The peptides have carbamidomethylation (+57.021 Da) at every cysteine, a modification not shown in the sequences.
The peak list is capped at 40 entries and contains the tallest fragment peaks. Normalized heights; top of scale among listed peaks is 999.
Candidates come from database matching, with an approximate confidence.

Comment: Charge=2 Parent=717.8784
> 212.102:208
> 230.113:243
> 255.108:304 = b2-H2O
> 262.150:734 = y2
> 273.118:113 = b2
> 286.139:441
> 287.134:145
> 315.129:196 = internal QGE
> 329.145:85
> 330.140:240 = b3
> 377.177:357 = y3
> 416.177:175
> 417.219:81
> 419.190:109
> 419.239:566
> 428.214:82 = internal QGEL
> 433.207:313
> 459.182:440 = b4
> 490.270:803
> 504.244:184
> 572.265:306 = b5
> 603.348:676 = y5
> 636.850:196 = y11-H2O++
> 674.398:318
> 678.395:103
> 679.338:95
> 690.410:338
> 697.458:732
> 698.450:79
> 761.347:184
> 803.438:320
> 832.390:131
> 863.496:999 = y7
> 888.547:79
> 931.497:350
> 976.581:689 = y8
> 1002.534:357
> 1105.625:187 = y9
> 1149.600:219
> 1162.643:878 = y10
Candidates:
* (+43.01)-TQGELFLLLDSR | 99%
Mods: carbamylation on the N-terminus | Molecular formula: C63H103N17O21 | Monoisotopic mass: 1433.7514 Da | Share of listed intensity explained: 49% | Species: Homo sapiens

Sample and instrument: Sample origin: Homo sapiens. Sample conditions: strain: BT-474; material: cultured breast cancer cells; extract: full proteome, hydrophilic strong anion exchange fractionation; fraction: 11. Cleaved with trypsin. The experiment used HCD for fragmentation.